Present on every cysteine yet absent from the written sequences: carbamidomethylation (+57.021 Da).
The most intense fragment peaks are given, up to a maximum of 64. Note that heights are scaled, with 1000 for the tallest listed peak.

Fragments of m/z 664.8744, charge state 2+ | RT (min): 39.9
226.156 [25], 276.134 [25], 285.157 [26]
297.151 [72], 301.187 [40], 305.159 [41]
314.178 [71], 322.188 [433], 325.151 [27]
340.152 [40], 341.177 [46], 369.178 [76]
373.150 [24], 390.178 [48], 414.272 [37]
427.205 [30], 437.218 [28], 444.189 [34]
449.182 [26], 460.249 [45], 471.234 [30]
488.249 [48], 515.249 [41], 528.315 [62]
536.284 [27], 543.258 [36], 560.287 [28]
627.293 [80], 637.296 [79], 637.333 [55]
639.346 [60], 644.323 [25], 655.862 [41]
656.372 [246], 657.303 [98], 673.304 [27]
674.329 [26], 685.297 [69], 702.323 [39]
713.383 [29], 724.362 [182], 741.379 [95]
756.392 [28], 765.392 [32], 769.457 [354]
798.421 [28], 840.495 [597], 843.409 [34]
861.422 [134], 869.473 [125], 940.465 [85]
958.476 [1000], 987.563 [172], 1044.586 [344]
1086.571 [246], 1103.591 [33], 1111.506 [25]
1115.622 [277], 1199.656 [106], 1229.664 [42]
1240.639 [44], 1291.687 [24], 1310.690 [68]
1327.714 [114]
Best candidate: VNAGFAIQNLGPK, probability 0.99
Chemical formula: C60H97N17O17
Calculated mass: 1327.7248 Da
Precursor mass error: +7.1 ppm
Species: Chryseobacterium nematophagum
Assignments: y8 (840.495), y7 (769.457), y10 (1044.586), y11 (1115.622), y6 (656.372), y9 (987.563), y5 (528.315), y6-NH3 (639.346), int NAGF (390.178), y12 (1229.664), prec-H2O^2 (655.862), y3 (301.187), y4 (414.272), b6-NH3 (543.258), b5-H2O (471.234), b6 (560.287), b4-NH3 (325.151), b3 (285.157), int AGF (276.134), y2-H2O (226.156)

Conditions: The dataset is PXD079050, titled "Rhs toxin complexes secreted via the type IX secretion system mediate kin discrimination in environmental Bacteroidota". Species sampled: Chryseobacterium nematophagum. Experimental condition: material: culture supernatant (secreted proteins); genotype: wild type; time: overnight culture; extract: TCA precipitation. Proteins were subjected to digestion with trypsin. The mass spectrometer used for acquisition was timsTOF HT.